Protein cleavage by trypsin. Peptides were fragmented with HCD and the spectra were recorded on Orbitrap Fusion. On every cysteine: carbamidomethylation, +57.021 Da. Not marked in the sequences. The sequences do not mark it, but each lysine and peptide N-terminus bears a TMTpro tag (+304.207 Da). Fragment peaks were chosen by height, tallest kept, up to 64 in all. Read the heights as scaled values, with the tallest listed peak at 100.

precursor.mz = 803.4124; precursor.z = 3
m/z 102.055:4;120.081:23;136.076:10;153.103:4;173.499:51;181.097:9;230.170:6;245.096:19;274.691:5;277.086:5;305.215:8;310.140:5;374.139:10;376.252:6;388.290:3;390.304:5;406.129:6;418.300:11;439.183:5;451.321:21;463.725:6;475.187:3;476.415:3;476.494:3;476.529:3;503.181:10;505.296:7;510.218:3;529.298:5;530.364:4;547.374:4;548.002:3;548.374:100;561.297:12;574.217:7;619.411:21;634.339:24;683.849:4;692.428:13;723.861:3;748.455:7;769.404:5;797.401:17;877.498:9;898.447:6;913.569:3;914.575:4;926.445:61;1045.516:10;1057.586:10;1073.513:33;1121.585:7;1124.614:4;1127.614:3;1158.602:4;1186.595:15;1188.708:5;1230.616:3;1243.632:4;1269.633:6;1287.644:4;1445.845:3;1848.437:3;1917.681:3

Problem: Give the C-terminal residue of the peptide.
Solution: K, that is, lysine.

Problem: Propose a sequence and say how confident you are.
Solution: AEEYEFLTPM[Oxidation]EEAPK 99%

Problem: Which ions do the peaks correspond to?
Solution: 451.321 y1 +K; 548.374 y2 +P; 274.691 y2(2+); 619.411 y3 +A; 748.455 y4 +E; 877.498 y5 +E; 1121.585 y7 +PM[Oxidation]; 561.297 y7(2+); 376.252 b1 +A; 505.296 b2 +E; 634.339 b3 +E; 797.401 b4 +Y; 926.445 b5 +E; 1073.513 b6 +F; 1186.595 b7 +L; 1287.644 b8 +T; 530.364 y2-H2O; 1057.586 y7-CH4SO; 529.298 y7-CH4SO(2+); 1269.633 b8-H2O; 769.404 a4; 898.447 a5; 1045.516 a6; 1158.602 a7; 245.096 internal PM[Oxidation]; 277.086 internal M[Oxidation]E; 374.139 internal PM[Oxidation]E; 406.129 internal M[Oxidation]EE; 475.187 internal TPM[Oxidation]E; 503.181 internal PM[Oxidation]EE; 574.217 internal PM[Oxidation]EEA; 102.055 imm(E); 120.081 imm(F); 136.076 imm(Y); 305.215 whole tag

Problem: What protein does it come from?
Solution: Rho GDP-dissociation inhibitor 1 (Arhgdia, Q99PT1), residues 153 to 167.

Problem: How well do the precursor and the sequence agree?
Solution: Against the calculated m/z of 803.4111, the error is +1.6 ppm.